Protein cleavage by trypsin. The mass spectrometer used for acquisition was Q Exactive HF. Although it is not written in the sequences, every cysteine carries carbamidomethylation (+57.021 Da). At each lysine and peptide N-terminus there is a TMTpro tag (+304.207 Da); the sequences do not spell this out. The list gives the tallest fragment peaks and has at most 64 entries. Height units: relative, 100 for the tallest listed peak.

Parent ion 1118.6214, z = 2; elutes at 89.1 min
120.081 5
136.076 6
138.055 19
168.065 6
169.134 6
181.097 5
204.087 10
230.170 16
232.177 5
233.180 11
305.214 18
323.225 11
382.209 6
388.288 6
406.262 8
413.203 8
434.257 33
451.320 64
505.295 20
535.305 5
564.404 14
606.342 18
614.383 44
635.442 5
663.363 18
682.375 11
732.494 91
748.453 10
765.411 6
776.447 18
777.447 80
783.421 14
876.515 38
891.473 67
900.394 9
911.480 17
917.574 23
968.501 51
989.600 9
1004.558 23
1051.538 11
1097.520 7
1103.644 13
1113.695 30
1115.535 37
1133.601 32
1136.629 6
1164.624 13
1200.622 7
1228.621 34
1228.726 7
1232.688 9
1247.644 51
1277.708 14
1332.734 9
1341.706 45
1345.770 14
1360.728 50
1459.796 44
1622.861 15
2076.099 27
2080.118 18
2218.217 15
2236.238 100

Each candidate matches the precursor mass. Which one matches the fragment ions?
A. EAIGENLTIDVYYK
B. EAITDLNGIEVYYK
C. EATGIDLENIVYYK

Result: C, EATGIDLENIVYYK.

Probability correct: 0.99
Ion assignments:
- y1, 451.320
- y2, 614.383
- y3, 777.447
- y4, 876.515
- y5, 989.600
- y6, 1103.644
- y7, 1232.688
- y8, 1345.770
- b1, 434.257
- b2, 505.295
- b3, 606.342
- b4, 663.363
- b5, 776.447
- b6, 891.473
- b7, 1004.558
- b8, 1133.601
- b9, 1247.644
- b10, 1360.728
- b11, 1459.796
- b12, 1622.861
- a1, 406.262
- a5, 748.453
- a10, 1332.734
- prec, 2236.238
- immonium Y, 136.076
- tag ion, 305.214